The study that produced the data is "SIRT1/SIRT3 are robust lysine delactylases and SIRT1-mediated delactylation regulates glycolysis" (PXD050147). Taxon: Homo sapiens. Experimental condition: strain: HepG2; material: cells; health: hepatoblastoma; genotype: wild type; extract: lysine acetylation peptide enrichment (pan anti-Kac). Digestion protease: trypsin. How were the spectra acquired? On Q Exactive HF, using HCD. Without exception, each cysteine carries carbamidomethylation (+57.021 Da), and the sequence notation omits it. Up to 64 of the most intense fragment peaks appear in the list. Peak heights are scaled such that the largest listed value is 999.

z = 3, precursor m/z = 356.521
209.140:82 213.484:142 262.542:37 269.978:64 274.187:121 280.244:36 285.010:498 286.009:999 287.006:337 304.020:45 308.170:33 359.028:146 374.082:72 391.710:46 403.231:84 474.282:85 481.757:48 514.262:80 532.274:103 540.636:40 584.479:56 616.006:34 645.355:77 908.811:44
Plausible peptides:
- DK[Acetyl]HIEEVR: firm, 98%
Modifications: acetylation on K2 | Formula: C45H74N14O16 | Intensity explained: 15% | From protein: Stathmin (STMN1, P16949) | Observed mass: 1066.541 Da | Order taken from the database: D1-K2, V7-R8
Assignments:
- y2, 274.187
- y6^2, 391.710
- y3, 403.231
- y4-18, 514.262
- y4, 532.274
- y5, 645.355